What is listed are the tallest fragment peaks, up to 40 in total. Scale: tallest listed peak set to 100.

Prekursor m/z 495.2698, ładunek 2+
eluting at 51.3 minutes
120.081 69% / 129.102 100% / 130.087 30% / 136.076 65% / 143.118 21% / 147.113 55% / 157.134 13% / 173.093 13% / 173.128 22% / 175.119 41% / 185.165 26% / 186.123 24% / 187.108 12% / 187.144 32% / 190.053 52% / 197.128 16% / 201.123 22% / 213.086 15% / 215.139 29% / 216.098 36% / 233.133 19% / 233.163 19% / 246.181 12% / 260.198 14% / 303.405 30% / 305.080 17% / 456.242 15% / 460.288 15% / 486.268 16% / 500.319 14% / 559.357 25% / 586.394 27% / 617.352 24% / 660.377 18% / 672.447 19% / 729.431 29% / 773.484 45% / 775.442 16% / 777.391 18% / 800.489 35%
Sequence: [+42.0106]-M[+15.9949]DVVAAVVK
Confidence in the match: probable
Mods: acetylation on the N-terminus and oxidation on M1 | Formula: C43H76N10O14S | Mass error: -1.3 ppm | Protein: Peroxisomal membrane protein 11A (Pex11a, A0A2B4T0J7) | Position in protein: 1-9 | Organism: Stylophora pistillata | Neutral mass: 988.525 Da | Stretches of unproven order: V4-V7
Peak labels:
129.102  y1-H2O
130.087  y1-NH3
147.113  y1
190.053  b1
246.181  y2
305.080  b2
486.268  precursor-H2O++
586.394  y6
800.489  y8

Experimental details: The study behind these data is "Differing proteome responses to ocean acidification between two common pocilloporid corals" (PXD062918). Species of origin: Stylophora pistillata. Cleaved with trypsin. Peptides were fragmented with HCD.